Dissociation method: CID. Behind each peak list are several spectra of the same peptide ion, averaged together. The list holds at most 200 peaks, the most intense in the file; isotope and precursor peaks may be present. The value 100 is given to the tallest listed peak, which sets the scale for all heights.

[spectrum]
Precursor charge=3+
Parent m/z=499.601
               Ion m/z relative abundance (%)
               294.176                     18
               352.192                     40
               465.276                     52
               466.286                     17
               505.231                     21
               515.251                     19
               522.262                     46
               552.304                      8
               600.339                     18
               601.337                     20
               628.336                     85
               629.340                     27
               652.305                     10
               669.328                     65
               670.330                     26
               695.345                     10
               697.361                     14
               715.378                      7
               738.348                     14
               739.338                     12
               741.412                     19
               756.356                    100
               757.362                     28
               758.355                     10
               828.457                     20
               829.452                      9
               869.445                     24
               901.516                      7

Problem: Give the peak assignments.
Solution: 294.176 = y2 +FK; 522.262 = y4 +NN; 669.328 = y5 +F; 756.356 = y6 +S; 869.445 = y7 +L; 352.192 = b3 +LTH; 465.276 = b4 +L; 628.336 = b5 +Y; 741.412 = b6 +L; 828.457 = b7 +S; 505.231 = y4-NH3; 652.305 = y5-NH3; 738.348 = y6-H2O; 739.338 = y6-NH3; 600.339 = a5; 515.251 = internal THLY; 466.286 = b4 iso1; 629.340 = b5 iso1; 670.330 = y5 iso1; 757.362 = y6 iso1; 758.355 = y6 iso2; 829.452 = b7 iso1

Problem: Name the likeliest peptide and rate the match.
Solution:
  LTHLYLSFNNFK (99%)

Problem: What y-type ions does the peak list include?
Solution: y2, y4, y5, y6 and y7.